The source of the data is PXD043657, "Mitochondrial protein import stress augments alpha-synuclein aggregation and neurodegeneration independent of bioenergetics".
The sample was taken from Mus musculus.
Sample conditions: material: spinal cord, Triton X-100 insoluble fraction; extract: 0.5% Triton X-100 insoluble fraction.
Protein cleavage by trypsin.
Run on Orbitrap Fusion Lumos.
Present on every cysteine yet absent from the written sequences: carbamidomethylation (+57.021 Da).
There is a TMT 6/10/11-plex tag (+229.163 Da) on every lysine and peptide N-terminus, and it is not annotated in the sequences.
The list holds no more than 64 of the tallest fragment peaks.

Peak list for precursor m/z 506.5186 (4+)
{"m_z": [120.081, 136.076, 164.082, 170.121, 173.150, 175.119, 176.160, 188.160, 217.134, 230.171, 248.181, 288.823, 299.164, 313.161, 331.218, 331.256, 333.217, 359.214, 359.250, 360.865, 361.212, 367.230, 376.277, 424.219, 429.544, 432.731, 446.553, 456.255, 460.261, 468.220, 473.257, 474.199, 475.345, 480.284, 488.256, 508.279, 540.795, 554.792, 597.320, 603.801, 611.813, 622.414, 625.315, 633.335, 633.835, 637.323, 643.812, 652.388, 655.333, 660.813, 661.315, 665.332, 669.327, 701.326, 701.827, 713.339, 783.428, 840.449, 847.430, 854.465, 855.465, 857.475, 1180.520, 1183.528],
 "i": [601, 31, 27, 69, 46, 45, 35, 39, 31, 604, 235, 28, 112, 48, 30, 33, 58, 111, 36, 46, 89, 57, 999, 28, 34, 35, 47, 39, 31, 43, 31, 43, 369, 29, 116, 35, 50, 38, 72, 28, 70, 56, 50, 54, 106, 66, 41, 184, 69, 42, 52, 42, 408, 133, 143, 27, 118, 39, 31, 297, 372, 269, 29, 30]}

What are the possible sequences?
EEHM[Oxidation]RPFNDFVK
Confidence: 0.99

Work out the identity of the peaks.
376.277 is y1; 230.171 is whole tag; 120.081 is immonium F; 475.345 is y2; 701.827 is b9++ isotope; 701.326 is b9++; 488.256 is b2; 359.214 is b1; 597.320 is a3; 622.414 is y3; 625.315 is b3; 313.161 is b3++; 474.199 is int. PFND; 643.812 is b8++; 359.250 is y1-NH3; 429.544 is b8+++; 460.261 is a2; 331.218 is a1

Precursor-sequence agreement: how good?
m/z (calc) = 506.5172; error = +2.7 ppm.

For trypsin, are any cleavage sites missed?
No missed sites.

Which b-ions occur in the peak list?
b1, b2, b3, b8 and b9.